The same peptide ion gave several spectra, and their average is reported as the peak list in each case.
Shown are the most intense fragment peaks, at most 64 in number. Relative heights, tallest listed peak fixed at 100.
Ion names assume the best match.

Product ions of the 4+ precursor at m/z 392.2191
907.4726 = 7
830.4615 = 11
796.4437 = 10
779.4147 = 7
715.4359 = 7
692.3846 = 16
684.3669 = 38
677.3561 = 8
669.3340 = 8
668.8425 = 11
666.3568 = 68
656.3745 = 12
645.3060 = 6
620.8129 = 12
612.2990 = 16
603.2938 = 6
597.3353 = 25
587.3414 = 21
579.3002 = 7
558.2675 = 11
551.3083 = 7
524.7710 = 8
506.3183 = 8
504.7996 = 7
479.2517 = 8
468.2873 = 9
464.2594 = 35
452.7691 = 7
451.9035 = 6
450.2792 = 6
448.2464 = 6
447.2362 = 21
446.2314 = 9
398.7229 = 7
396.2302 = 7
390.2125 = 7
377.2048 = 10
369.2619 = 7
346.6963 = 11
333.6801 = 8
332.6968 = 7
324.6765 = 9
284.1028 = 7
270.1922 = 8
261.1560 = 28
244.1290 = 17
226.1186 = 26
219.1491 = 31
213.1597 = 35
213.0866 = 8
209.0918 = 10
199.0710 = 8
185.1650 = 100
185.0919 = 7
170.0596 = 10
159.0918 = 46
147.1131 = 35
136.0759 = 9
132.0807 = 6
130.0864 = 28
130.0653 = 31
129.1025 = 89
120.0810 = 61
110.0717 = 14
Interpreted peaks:
Imm-H 110.0717
y1-H2O 129.1025
y1-NH3 130.0864
y1 147.1131
Imm-W 159.0918
a2 185.1650
b2 213.1597
y2-NH3 244.1290
y2 261.1560
int. LVR 369.2619
y3 447.2362
y3 iso1 448.2464
y11+++ 451.9035
b8++ 452.7691
int. LVRH 506.3183
b10-H2O++ 551.3083
y4-NH3 558.2675
y10-NH3++ 612.2990
y10++ 620.8129
y5-NH3 645.3060
y11-NH3++ 668.8425
y11-NH3++ iso1 669.3340
y11++ 677.3561
Candidate sequences:
#1 LVLVRHGESQWNK [firm]
Elemental formula: C70H112N22O19
Monoisotopic mass: 1564.8474 Da
Cleavages seen: 6 of 12
Protein: 2,3-bisphosphoglycerate-dependent phosphoglycerate mutase (gpmA, P62707)
Location: 6-18
Taxon: Escherichia coli

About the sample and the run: The sample under study is from Escherichia coli. Fragmentation | HCD.